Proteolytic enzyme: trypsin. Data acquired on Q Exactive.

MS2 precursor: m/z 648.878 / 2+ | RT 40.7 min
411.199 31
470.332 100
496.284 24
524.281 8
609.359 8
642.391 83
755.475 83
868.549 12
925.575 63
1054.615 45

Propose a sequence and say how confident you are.
ELEGLLGDPLLK
Chance of being right: 99%
Other contenders: none in contention

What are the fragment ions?
470.332 y4 | 642.391 y6 | 755.475 y7 | 868.549 y8 | 925.575 y9 | 1054.615 y10 | 524.281 b5-H2O

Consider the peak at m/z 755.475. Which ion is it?
At m/z 755.475: y7, corresponding to the last 7 residues (LGDPLLK), charge 1+.

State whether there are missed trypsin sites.
Zero missed sites.